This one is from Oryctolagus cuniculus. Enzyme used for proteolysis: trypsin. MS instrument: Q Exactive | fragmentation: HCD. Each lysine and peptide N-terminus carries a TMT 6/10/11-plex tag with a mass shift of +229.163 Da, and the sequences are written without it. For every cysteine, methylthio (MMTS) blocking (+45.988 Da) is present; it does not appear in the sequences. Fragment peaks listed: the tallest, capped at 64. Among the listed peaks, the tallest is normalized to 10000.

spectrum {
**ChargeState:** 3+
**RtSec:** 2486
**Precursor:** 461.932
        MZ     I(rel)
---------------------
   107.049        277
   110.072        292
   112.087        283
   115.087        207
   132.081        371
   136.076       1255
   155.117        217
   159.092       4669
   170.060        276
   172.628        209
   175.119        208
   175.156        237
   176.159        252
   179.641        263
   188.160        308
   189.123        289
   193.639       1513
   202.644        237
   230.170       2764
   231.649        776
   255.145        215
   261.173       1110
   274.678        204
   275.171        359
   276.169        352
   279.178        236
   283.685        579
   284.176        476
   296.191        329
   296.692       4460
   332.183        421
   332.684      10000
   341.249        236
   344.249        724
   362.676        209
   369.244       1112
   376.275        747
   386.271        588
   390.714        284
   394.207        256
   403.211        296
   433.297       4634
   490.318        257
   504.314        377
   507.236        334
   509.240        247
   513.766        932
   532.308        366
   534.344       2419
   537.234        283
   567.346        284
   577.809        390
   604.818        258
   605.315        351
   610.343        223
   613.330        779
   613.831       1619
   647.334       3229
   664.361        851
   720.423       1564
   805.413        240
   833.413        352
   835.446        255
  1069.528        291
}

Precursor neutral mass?
Applying (m/z − 1.00728) × 3 yields 1382.774 Da.

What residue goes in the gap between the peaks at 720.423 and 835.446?
Observed 115.023, residue mass 115.027, matched to aspartate (D).

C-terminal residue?
It is lysine (K).

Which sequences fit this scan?
  RYDWTGK [almost certain]

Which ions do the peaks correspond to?
y1 +K 376.28, y2 +G 433.30, y3 +T 534.34, y4 +W 720.42, y5 +D 835.45, b1 +R 386.27, b1++ 193.64, b2++ +Y 275.17, b3 +D 664.36, b3++ 332.68, b2-NH3 532.31, b3-NH3 647.33, b4-NH3 833.41, imm R-NH3 112.09, imm Y 136.08, imm W 159.09, tag ion 230.17

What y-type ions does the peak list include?
y1, y2, y3, y4 and y5.

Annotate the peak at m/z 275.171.
Assignment for m/z 275.171: b2++, i.e. the first 2 residues (RY), charge 2+.